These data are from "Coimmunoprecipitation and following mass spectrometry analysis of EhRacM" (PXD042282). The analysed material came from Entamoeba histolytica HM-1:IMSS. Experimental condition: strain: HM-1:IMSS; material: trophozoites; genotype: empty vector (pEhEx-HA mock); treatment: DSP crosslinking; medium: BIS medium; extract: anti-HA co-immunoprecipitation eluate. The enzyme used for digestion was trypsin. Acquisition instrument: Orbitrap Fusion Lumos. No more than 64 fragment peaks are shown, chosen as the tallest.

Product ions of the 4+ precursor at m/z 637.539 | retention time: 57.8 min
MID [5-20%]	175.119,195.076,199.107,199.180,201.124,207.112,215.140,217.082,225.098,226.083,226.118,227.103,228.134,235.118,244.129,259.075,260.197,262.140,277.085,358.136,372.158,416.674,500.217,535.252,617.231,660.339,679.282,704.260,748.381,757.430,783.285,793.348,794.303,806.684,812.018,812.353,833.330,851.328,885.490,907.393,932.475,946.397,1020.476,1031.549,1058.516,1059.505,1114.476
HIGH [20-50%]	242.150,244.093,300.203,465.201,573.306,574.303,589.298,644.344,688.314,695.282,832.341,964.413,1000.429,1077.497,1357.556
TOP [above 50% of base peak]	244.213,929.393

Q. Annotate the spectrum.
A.
- y7, 929.393
- y7++, 465.201
- b9, 964.413
- y5, 695.282
- b10, 1077.497
- y6, 832.341
- y11, 1357.556
- y8, 1000.429
- y2, 262.140
- y21+++ iso1, 812.353
- y9, 1114.476
- y11++, 679.282
- internal PHC(cam)SWD, 783.285
- b9-H2O, 946.397
- y6++, 416.674
- y2-H2O, 244.129
- y4, 535.252
- y9+++, 372.158
- y21+++, 812.018
- internal NEN, 358.136

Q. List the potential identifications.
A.
1. LGSGYDHSFIINENAPHC(cam)SWDK - 0.99

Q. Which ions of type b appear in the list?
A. b9 and b10.

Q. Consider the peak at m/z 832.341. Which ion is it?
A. Peak m/z 832.341 -> y6: the last 6 residues (HCSWDK), charge 1+.